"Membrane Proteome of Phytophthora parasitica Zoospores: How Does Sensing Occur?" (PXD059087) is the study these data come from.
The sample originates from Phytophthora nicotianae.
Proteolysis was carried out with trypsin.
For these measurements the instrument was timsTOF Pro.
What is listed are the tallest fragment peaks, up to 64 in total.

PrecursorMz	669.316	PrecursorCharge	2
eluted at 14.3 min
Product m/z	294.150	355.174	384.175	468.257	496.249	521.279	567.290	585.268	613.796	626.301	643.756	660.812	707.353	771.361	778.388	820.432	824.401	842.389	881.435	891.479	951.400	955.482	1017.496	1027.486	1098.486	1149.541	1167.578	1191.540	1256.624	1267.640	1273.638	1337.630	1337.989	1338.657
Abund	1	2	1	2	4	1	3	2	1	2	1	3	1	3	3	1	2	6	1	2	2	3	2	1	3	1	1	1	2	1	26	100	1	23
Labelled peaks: 294.150 [y2 +M[+15.9949]K]; 585.268 [y5 +AGY]; 771.361 [y6 +W]; 842.389 [y7 +A]; 955.482 [y8 +L]; 1149.541 [y10 +GH]; 496.249 [b5]; 567.290 [b6 +A]; 824.401 [b8 +WA]; 881.435 [b9 +G]; 1191.540 [b11 +YM[+15.9949]]; 707.353 [y6-CH4SO]; 778.388 [y7-CH4SO]; 891.479 [y8-CH4SO]; 468.257 [a5]; 660.812 [parent-NH3++]; 1337.630 [parent]
Best match: STGHLAWAGYM[+15.9949]K
Assignment confidence: 0.90
Mods: oxidation on M11
Backbone bonds with an ion: 9 of 11